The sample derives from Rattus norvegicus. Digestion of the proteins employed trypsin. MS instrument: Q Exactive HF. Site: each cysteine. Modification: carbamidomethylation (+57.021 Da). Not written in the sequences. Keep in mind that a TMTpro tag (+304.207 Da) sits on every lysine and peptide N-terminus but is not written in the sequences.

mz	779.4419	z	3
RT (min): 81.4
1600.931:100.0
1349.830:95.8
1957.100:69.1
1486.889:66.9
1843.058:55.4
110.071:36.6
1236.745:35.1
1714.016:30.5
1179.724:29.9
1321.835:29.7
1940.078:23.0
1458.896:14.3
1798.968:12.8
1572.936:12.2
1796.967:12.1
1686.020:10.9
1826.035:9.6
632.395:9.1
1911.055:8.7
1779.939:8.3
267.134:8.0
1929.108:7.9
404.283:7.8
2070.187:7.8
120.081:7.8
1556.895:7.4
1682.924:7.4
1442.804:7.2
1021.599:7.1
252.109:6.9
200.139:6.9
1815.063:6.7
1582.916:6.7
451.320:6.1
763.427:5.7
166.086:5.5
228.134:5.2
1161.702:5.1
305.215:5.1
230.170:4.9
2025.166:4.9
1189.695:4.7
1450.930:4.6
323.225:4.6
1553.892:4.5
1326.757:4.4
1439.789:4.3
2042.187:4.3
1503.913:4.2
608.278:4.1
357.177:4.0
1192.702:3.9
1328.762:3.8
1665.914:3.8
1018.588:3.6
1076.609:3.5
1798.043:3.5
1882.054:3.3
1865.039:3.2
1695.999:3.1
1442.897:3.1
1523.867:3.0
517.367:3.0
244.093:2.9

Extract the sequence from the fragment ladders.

For the precursor at m/z 779.4419 in charge state 3+, the neutral mass is 2335.304 Da.

b series, read from the N-terminus, beginning at a proton (1.007):
b1 404.283: +403.276 = V with the terminal +304.21
b2 517.367: +113.084 = L/I
b3 632.395: +115.028 = D
b5 1179.724: +547.329 = perhaps D + K(+304.21) (order unknown)
b6 1236.745: +57.021 = G
b7 1349.830: +113.085 = L/I
b8 1486.889: +137.059 = H
b9 1600.931: +114.042 = N
b10 1714.016: +113.085 = L/I
b11 1843.058: +129.042 = E
b12 1957.100: +114.042 = N
b13 2070.187: +113.087 = L/I
Difference between MH+ less water and the last b ion: 248.11 = perhaps F + T (order unknown)

Result: VLD<gap 547.329>GLHNLENL<gap 248.11>, incomplete where a mass is shown. L stands for leucine or isoleucine, which have the same mass.

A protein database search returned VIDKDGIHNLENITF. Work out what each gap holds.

K[+304.2071]D accounts for the 547.329 gap (calc. 547.329).
TF accounts for the 248.11 gap (calc. 248.116).
Calculated mass 2335.303 Da; observed 2335.304 Da.

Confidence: 0.99
Labelled peaks: 110.071: immonium H, 120.081: immonium F, 166.086: y_1, 200.139: internal NL-CO, 228.134: internal NL, 244.093: internal EN, 252.109: internal HN, 267.134: y_2, 305.215: tag ion, 357.177: internal NLE, 404.283: b_1, 517.367: b_2, 632.395: b_3, 1179.724: b_5, 1236.745: b_6, 1321.835: a_7, 1349.830: b_7, 1458.896: a_8, 1486.889: b_8, 1572.936: a_9, 1582.916: b_9-H2O, 1600.931: b_9, 1686.020: a_10, 1695.999: b_10-H2O, 1714.016: b_10, 1815.063: a_11, 1826.035: b_11-NH3, 1843.058: b_11, 1929.108: a_12, 1940.078: b_12-NH3, 1957.100: b_12, 2042.187: a_13, 2070.187: b_13